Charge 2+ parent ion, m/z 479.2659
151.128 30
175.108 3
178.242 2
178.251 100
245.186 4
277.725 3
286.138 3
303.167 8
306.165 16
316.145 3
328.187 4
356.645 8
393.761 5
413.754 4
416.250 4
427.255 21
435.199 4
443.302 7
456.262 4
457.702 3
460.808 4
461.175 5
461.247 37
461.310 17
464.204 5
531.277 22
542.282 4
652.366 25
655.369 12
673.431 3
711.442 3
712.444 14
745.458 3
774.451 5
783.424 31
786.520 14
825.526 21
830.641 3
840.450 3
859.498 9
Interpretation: VLDVDLQGV
Match probability: 99%
Modifications: none
Monoisotopic mass: 956.5179 Da
Precursor mass error: -0.6 ppm
Explained intensity: 24%
Bonds covered: 6 of 8
Species: Homo sapiens
Observed mass: 956.517 Da
Order not fixed by the main ion series: V1-D3
Interpreted peaks:
* 175.11 = y2
* 303.17 = y3
* 416.25 = y4
* 531.28 = y5
* 328.19 = b3
* 427.26 = b4
* 542.28 = b5
* 655.37 = b6
* 783.42 = b7
* 840.45 = b8
* 286.14 = y3-17

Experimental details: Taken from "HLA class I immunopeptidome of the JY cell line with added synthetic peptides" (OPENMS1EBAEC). Taxonomy: Homo sapiens. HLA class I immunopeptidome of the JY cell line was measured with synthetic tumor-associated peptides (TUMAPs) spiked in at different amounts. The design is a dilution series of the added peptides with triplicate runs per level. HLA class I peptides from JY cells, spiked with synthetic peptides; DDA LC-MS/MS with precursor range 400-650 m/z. These peptides were analyzed without prior protease digestion. Fragmentation by CID.